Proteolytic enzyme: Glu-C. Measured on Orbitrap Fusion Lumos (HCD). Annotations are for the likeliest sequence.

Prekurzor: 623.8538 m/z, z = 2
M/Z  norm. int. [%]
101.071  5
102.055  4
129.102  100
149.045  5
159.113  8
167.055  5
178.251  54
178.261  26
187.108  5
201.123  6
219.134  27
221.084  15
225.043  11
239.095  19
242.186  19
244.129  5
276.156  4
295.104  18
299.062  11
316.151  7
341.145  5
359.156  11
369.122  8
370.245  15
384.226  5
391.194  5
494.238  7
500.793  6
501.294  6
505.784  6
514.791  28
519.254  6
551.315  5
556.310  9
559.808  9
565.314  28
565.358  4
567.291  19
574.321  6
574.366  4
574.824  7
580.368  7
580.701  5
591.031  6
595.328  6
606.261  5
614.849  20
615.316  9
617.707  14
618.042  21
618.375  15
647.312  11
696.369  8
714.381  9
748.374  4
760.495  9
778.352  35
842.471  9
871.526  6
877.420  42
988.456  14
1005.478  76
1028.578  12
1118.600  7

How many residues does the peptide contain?
The peptide is 11 residues long.

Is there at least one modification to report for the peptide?
None to report.

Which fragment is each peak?
101.071: immonium Q
201.123: y2-H2O
219.134: y2
244.129: b2
341.145: b3-H2O
359.156: b3
505.784: b9-H2O(2+)
514.791: b9(2+)
556.310: b10-H2O(2+)
559.808: y10(2+)
565.314: b10(2+)
614.849: p-H2O(2+)
615.316: b5
696.369: b6-H2O
714.381: b6
760.495: y7
842.471: b7
871.526: y8-NH3
1028.578: b9
1118.600: y10

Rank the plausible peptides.
KDDQKVKSVTV
Probability correct: 99%
Alternative assignments: none found

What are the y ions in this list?
y2, y7 and y10.

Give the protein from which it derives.
E3 ubiquitin-protein ligase RBBP6 (RBBP6, Q7Z6E9), residues 1782 to 1792.

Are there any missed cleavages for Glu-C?
None were missed.

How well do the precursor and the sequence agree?
Expected m/z 623.8537; deviation +0.1 ppm.